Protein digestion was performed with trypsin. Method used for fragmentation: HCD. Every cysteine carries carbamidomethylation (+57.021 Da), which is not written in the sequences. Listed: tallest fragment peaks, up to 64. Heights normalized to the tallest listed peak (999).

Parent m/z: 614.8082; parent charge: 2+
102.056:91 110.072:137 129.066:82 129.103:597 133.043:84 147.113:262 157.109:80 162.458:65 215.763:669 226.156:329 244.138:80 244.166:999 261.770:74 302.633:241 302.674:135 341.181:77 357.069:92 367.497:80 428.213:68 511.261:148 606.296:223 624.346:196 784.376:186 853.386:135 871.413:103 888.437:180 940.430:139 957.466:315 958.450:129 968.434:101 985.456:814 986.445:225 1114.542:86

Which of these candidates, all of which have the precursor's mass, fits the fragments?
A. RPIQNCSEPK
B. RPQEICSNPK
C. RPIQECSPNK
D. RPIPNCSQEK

B; RPQEICSNPK. Ion types: b and y; matched: 3 for A, 7 for B, 4 for C and 1 for D.

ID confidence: firm
Assigned peaks: {"y1": 147.113, "y2": 244.166, "b4": 511.261, "b5": 624.346, "b6": 784.376, "b7": 871.413, "b8": 985.456, "y1-H2O": 129.103, "y2-H2O": 226.156, "y3-NH3": 341.181, "y4-NH3": 428.213, "b8-NH3": 968.434, "prec-NH3²⁺": 606.296, "E immonium": 102.056, "C(cam) immonium": 133.043}